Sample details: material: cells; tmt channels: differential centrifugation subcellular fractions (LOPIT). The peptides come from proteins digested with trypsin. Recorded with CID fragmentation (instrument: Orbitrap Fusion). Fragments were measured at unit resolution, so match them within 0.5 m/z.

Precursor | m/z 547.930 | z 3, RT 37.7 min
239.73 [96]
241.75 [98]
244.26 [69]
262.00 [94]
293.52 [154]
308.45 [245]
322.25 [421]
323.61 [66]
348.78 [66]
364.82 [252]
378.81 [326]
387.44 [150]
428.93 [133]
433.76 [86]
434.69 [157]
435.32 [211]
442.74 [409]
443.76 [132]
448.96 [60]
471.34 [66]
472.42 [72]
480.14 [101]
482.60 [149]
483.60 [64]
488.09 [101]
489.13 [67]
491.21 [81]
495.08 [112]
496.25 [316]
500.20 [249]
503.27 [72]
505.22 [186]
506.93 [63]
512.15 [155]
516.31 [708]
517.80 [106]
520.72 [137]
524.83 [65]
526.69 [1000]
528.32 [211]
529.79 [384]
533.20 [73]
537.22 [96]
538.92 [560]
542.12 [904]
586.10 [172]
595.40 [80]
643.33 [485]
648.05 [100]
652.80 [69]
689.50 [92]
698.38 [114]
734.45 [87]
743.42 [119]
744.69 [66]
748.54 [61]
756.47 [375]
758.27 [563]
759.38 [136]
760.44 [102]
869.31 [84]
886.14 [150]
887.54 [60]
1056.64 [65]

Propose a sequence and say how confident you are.
1) [TMT6plex]-HEFLQGDNC[Carbamidomethyl]HR, probability 0.99

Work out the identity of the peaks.
542.12 prec-H2O+++, 758.27 y(6), 643.33 b(3), 322.25 b(3)++, 442.74 b(5)++, 756.47 b(4), 378.81 b(4)++, 496.25 b(2), 500.20 y(8)++, 586.10 y(4) or b(8)++, 759.38 y(6) isotope, 734.45 b(10)++, 433.76 b(5)-H2O++, 869.31 y(7)-NH3, 491.21 y(8)-H2O++, 471.34 b(6)++, 1056.64 b(7)